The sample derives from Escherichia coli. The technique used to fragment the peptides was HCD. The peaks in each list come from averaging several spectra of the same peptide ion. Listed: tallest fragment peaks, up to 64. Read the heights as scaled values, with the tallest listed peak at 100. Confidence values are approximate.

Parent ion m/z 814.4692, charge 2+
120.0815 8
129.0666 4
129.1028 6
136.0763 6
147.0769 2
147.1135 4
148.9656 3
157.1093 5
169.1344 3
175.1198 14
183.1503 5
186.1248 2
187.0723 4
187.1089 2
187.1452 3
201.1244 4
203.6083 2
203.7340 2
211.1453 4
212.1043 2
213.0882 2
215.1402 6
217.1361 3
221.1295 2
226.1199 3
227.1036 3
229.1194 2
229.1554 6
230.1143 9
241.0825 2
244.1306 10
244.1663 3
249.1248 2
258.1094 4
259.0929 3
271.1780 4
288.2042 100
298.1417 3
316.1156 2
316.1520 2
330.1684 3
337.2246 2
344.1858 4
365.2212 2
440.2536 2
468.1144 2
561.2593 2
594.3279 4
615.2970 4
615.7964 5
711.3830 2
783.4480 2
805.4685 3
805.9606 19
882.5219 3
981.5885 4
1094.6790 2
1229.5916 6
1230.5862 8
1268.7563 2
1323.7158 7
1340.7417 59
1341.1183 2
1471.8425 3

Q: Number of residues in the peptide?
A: 14 residues long.

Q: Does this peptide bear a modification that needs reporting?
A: No, nothing to report.

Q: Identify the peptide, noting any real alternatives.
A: RQSLQGLVVLMDIR
ID confidence: almost certain, 99%

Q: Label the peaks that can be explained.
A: 157.11: y1-H2O; 175.12: y1; 201.12: SL internal; 229.12: DI internal; 271.18: y2-NH3; 288.20: y2; 783.45: b7; 805.47: prec-H2O++; 805.96: prec-NH3++; 882.52: b8; 981.59: b9; 1094.68: b10; 1323.72: b12-NH3; 1340.74: b12; 1471.84: y13

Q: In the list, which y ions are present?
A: y1, y2 and y13.

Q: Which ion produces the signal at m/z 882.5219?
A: The m/z 882.5219 peak is b8, meaning the first 8 residues (RQSLQGLV), charge 1+.

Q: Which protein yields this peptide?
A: Probable GTP-binding protein EngB (engB, P0A6P7), residues 106 to 119.